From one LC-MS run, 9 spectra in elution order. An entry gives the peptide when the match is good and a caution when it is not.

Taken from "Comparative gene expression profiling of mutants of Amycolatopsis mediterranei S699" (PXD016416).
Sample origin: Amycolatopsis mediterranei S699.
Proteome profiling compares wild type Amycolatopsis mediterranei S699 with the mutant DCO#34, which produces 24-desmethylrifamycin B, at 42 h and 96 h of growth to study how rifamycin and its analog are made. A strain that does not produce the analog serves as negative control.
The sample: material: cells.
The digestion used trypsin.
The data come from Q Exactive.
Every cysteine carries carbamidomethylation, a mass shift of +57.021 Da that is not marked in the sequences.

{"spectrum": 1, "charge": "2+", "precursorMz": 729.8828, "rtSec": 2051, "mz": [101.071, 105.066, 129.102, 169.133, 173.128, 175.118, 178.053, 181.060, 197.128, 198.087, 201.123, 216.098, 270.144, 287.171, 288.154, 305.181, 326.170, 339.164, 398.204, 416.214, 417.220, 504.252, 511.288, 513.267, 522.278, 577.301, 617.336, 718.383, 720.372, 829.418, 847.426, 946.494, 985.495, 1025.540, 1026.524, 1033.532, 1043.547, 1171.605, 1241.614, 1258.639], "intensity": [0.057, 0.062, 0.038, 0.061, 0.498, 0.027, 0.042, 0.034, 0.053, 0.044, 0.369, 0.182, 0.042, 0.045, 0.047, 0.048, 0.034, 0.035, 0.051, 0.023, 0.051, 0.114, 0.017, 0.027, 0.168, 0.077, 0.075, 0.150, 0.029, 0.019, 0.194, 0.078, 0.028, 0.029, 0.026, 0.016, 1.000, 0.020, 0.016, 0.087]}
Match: SISQPVETLSGGQR, 0.99
Chemical formula: C60H103N19O23
Calculated mass: 1457.7474 Da
Matched intensity: 90%
Bond coverage: 10 of 13
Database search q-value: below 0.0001
Ions assigned:
175.12: y1
417.22: y4
504.25: y5
617.34: y6
718.38: y7
847.43: y8
946.49: y9
1043.55: y10
522.28: y10^2+
1171.61: y11
1258.64: y12
201.12: b2
288.15: b3
416.21: b4
513.27: b5
829.42: y8-H2O
1025.54: y10-H2O
1026.52: y10-NH3
577.30: y11-H2O^2+
1241.61: y12-NH3
270.14: b3-H2O
398.20: b4-H2O
173.13: a2
169.13: internal-PV-CO
197.13: internal-PV
198.09: internal-SQ-H2O
216.10: internal-SQ
326.17: internal-PVE
101.07: immonium Q

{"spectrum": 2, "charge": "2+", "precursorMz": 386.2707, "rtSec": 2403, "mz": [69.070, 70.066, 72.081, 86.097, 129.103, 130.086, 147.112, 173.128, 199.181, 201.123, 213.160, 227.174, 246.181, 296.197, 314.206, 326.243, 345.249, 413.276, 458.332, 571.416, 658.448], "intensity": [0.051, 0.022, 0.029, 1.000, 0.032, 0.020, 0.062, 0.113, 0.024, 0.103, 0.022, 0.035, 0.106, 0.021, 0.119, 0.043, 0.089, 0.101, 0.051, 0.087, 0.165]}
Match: ISLIVVK, 0.99
Chemical formula: C37H70N8O9
Calculated mass: 770.5266 Da
Matched intensity: 97%
Bond coverage: 6 of 6
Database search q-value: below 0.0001
Ions assigned:
147.11: y1
246.18: y2
345.25: y3
458.33: y4
571.42: y5
658.45: y6
201.12: b2
314.21: b3
129.10: y1-H2O
130.09: y1-NH3
296.20: b3-H2O
173.13: a2
199.18: internal-LI-CO
213.16: internal-IV
227.17: internal-LI
326.24: internal-LIV
413.28: internal-SLIV
72.08: immonium V
86.10: immonium L/I

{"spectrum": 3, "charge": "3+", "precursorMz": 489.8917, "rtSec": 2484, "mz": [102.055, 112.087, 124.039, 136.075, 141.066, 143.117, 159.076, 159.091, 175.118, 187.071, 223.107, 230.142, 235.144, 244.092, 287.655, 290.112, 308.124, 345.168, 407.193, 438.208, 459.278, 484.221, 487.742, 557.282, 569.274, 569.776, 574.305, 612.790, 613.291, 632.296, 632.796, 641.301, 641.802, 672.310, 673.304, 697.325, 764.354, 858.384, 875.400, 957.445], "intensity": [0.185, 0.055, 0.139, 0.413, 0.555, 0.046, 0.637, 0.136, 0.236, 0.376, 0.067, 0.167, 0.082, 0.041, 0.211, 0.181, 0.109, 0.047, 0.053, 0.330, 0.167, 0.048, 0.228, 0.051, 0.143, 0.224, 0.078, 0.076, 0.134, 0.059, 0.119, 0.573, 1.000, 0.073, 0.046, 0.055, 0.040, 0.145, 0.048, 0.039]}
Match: GEGSYVWDDAGRR, 0.99
Chemical formula: C62H90N20O22
Calculated mass: 1466.6539 Da
Matched intensity: 65%
Bond coverage: 9 of 12
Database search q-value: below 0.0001
Ions assigned:
175.12: y1
459.28: y4
230.14: y4^2+
574.31: y5
287.66: y5^2+
345.17: y6^2+
438.21: y7^2+
487.74: y8^2+
569.27: y9^2+
612.79: y10^2+
641.30: y11^2+
187.07: b2
244.09: b3
557.28: y5-NH3
672.31: y6-NH3
858.38: y7-NH3
957.45: y8-NH3
632.30: y11-H2O^2+
159.08: a2
290.11: internal-GSY-H2O
308.12: internal-GSY
407.19: internal-GSYV
102.06: immonium E
112.09: immonium R-NH3
136.08: immonium Y
159.09: immonium W

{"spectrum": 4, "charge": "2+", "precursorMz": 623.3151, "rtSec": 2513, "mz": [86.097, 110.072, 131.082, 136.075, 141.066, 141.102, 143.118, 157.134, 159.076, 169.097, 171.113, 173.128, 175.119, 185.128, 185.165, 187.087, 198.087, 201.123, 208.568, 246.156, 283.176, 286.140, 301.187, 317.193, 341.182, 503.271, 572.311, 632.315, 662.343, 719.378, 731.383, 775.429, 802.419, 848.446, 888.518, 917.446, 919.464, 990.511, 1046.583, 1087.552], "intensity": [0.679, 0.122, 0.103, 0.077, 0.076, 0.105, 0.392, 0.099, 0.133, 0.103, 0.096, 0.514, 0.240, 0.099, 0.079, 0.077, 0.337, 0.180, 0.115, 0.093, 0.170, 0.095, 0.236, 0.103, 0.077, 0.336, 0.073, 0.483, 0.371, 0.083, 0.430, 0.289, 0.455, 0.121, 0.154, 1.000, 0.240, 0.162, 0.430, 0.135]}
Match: GTGIDAVEWAAR, 0.99
Chemical formula: C54H84N16O18
Calculated mass: 1244.6149 Da
Matched intensity: 57%
Bond coverage: 9 of 11
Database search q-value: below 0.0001
Ions assigned:
175.12: y1
246.16: y2
317.19: y3
503.27: y4
632.32: y5
731.38: y6
802.42: y7
917.45: y8
1087.55: y10
159.08: b2
141.07: b2-H2O
198.09: b3-H2O
131.08: a2
143.12: internal-GI-CO
171.11: internal-GI
286.14: internal-GID
86.10: immonium L/I
Likely also present: TVGTLLGSEITR, charge 2, m/z 623.85; its peaks: b2 201.12, y6 662.34, y7 775.43, y8 888.52, y10 1046.58

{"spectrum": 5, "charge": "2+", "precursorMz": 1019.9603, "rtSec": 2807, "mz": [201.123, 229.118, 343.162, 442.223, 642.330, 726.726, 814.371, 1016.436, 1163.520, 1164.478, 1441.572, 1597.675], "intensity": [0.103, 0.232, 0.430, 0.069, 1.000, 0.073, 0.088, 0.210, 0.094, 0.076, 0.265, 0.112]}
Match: DLNVGVDYFSDGDPGNQAR, 0.90
Chemical formula: C86H127N25O33
Calculated mass: 2037.9028 Da
Matched intensity: 95%
Bond coverage: 8 of 18
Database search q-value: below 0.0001
Ions assigned:
642.33: y6
814.37: y8
1016.44: y10
1163.52: y11
1441.57: y13
1597.68: y15
229.12: b2
343.16: b3
442.22: b4
201.12: a2

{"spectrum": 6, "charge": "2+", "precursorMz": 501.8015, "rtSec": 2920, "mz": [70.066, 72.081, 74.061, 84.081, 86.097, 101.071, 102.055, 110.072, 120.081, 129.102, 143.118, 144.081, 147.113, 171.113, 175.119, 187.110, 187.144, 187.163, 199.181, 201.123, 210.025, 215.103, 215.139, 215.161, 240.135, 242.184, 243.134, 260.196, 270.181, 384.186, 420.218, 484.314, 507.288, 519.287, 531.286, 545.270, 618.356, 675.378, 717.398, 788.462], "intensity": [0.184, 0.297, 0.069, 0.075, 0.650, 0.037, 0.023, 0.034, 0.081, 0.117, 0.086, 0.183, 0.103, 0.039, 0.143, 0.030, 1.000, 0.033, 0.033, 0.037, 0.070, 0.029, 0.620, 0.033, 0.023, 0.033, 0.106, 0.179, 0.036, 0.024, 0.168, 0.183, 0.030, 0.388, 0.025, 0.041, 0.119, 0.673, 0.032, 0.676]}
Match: TLLGVVSASR, 0.99
Chemical formula: C43H79N13O14
Calculated mass: 1001.5869 Da
Matched intensity: 76%
Bond coverage: 6 of 9
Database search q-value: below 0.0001
Ions assigned:
175.12: y1
420.22: y4
519.29: y5
618.36: y6
675.38: y7
788.46: y8
215.14: b2
484.31: b5
74.06: a1
187.14: a2
143.12: internal-LG-CO
171.11: internal-LG
270.18: internal-LGV
72.08: immonium V
86.10: immonium L/I

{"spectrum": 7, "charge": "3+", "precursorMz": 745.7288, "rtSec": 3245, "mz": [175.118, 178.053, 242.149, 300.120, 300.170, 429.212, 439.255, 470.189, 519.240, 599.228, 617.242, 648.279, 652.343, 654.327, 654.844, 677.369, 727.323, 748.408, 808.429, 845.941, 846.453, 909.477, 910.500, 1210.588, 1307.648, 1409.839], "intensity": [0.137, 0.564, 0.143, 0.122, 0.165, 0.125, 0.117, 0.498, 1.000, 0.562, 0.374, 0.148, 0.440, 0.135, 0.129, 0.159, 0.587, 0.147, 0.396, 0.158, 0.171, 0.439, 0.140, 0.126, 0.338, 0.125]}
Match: IQFTPDLLPSDVTGVSIYNR, 0.90
Chemical formula: C101H159N25O32
Calculated mass: 2234.1583 Da
Matched intensity: 34%
Bond coverage: 7 of 19
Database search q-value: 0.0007
Ions assigned:
175.12: y1
652.34: y5
808.43: y7
909.48: y8
1210.59: y11
1307.65: y12
654.33: y12^2+
242.15: b2
910.50: b8-H2O
300.12: internal-PSD
439.26: internal-PDLL

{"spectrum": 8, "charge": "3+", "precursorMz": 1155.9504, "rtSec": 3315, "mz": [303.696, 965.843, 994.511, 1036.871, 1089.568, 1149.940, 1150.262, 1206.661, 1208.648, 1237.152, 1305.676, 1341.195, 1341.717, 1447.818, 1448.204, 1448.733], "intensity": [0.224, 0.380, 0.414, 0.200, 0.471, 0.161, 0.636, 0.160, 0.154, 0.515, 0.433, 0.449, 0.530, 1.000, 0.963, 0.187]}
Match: SLGTNVGGVAHGVLTDRPGVLSGDFFANLLAPGTR, 0.60
Ions assigned:
1206.66: y11
994.51: y19^2+
1208.65: y23^2+
1237.15: y24^2+
1305.68: y25^2+
1341.20: y26^2+
1448.73: y14-NH3
1149.94: parent-H2O^3+
1150.26: parent-NH3^3+

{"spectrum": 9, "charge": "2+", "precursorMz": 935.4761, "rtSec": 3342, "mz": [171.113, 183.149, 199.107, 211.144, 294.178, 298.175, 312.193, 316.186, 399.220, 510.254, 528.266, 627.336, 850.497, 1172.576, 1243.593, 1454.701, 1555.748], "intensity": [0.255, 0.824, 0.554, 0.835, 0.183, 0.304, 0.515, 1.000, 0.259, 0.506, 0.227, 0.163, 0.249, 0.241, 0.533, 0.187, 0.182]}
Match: TPLSEVAFLDHWGTPLS, 0.90
Chemical formula: C87H128N20O26
Calculated mass: 1868.9309 Da
Matched intensity: 91%
Bond coverage: 7 of 16
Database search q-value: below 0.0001
Ions assigned:
316.19: y3
1172.58: y10
1243.59: y11
199.11: b2
312.19: b3
399.22: b4
528.27: b5
627.34: b6
298.18: y3-H2O
294.18: b3-H2O
510.25: b5-H2O
171.11: a2
183.15: internal-PL-CO
211.14: internal-PL